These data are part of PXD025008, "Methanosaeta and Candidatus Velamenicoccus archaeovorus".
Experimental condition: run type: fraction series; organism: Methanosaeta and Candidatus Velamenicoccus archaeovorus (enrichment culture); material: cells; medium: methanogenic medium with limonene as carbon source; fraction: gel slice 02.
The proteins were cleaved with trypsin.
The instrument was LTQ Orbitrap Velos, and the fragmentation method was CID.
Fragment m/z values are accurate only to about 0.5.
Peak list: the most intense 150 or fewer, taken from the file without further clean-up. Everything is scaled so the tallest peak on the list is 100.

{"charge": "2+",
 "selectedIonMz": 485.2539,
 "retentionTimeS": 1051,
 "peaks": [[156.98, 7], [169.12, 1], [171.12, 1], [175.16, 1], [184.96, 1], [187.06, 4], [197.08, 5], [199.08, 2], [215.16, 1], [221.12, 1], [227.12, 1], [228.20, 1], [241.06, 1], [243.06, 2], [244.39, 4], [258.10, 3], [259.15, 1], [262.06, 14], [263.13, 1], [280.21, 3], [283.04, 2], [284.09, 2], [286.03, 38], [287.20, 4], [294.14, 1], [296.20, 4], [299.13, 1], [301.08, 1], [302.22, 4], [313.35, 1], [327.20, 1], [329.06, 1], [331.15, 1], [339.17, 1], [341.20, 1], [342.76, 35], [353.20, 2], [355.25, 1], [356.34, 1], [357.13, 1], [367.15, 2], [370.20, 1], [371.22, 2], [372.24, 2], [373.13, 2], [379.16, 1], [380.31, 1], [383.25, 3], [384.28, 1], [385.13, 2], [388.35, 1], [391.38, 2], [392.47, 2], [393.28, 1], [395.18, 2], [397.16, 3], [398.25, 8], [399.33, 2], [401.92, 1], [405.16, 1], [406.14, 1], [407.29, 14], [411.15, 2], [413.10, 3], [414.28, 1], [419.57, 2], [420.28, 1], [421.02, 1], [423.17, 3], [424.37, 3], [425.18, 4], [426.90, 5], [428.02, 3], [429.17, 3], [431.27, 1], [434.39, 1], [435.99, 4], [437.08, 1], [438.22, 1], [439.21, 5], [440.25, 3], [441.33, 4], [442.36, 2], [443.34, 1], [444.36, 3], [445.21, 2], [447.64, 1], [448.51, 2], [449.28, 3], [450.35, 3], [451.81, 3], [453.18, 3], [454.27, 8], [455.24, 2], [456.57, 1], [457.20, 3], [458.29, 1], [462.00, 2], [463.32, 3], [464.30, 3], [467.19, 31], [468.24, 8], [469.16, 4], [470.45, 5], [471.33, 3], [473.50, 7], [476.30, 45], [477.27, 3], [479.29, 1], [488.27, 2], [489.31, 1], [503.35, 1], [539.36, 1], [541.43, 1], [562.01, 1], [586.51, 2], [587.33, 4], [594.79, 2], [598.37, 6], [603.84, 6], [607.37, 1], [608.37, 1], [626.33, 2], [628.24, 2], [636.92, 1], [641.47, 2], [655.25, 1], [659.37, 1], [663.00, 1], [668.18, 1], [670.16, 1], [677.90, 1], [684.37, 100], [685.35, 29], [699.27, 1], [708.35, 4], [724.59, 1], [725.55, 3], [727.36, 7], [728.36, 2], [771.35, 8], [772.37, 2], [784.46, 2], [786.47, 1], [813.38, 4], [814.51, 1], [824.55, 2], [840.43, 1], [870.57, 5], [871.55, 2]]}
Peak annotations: 262.06 (y(2)), 587.33 (y(5)), 684.37 (y(6)), 342.76 (y(6)(2+)), 813.38 (y(7)), 407.29 (y(7)(2+)), 286.03 (b(3)), 383.25 (b(4)), 708.35 (b(7)), 398.25 (y(7)-H2O(2+)), 258.10 (a(3)), 454.27 (a(5)), 476.30 (precursor-H2O(2+)), 685.35 (y(6) iso1), 814.51 (y(7) iso1)
Interpretation: VGEPVPESR
Estimated confidence: 99%
PTMs: none; Theoretical neutral mass: 968.4927 Da; Precursor mass error: +0.6 ppm; Cleavages seen: 4 of 8; Measured neutral mass: 968.493 Da; Residues whose order the peaks leave open: V1-G2, V5-E7, S8-R9